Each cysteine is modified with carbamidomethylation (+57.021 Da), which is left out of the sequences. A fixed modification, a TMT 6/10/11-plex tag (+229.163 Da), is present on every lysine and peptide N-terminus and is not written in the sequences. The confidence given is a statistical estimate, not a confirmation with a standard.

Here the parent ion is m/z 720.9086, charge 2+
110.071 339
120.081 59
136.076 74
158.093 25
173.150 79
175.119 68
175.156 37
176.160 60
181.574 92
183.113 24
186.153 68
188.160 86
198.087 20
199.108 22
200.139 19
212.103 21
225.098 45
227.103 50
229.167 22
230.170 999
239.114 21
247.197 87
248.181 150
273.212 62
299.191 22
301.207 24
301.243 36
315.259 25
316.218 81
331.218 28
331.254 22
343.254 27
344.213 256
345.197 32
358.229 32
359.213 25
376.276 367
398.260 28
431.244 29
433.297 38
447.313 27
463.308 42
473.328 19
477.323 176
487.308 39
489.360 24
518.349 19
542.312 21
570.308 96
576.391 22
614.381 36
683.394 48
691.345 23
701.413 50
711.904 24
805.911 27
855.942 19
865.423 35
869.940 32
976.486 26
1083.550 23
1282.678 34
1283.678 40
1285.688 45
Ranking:
1. NSFGTELSK	98%
Modifications: only the fixed ones | Formula: C58[13C]8H107N13[15N]2O20 | Mass error: +0.0 ppm | Matched intensity: 42% | Bond coverage: 5 of 8 | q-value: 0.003 | Order taken from the database: F3-E6
Ions assigned:
ion	m/z
whole tag	230.170
y1	376.276
b1	344.213
a1	316.218
immonium F	120.081
y2	463.308
b6	865.423
b2	431.244
parent-H2O(2+)	711.904
y3	576.391

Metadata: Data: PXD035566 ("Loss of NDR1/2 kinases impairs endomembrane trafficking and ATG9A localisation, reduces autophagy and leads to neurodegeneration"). The sample comes from Mus musculus. Conditions of this sample: strain: C57BL/6J background; material: hippocampus; time: postnatal day 20; extract: total proteome (phospho-enrichment flow-through), high-pH reversed-phase fraction; tmt mix: 5 control and 5 Ndr1/2 double knockout hippocampi; fraction: high-pH fraction 4. The protease used was trypsin. Fragment spectra were generated by HCD and measured on Orbitrap Eclipse.